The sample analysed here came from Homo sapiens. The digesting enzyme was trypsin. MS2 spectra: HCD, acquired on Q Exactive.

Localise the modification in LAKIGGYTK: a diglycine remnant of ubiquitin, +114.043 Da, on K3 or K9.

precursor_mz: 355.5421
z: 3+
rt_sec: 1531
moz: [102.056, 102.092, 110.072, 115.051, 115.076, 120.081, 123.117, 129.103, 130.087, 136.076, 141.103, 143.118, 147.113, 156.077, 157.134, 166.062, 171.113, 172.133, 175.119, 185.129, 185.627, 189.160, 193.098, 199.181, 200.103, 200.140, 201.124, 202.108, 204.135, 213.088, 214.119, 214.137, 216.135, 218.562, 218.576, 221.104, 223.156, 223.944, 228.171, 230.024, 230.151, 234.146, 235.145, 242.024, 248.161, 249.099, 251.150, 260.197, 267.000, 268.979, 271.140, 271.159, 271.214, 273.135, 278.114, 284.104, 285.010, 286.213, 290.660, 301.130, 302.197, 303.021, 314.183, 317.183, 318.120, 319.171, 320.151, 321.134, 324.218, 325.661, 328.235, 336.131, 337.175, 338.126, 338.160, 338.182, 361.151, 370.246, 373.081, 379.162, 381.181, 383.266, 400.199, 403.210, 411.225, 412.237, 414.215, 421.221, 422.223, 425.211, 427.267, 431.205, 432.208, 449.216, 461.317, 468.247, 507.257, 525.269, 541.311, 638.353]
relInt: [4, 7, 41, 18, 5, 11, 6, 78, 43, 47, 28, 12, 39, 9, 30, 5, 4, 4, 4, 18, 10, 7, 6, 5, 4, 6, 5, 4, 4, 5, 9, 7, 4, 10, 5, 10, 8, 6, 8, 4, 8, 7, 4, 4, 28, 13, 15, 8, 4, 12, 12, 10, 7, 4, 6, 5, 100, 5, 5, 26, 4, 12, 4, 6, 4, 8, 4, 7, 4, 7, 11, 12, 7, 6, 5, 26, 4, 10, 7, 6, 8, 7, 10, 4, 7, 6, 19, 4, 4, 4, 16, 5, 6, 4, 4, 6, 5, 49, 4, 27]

The signal assigned to y1 at 147.113, y2 at 248.161 and y6 at 638.353 is compatible with K3 and not with K9. Assigned site K3: LAK(+114.04)IGGYTK.

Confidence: almost certain, 99%
Ion assignments: 129.10 (y1-18); 525.27 (y5); 136.08 (imm(Y)); 130.09 (y1-17); 147.11 (y1); 157.13 (a2); 248.16 (y2); 638.35 (y6); 185.13 (b2); 427.27 (b3); 230.15 (y2-18); 214.14 (b3(2+)); 411.23 (y3); 468.25 (y4); 379.16 (internal-GGYT); 278.11 (internal-GGY); 507.26 (y5-18)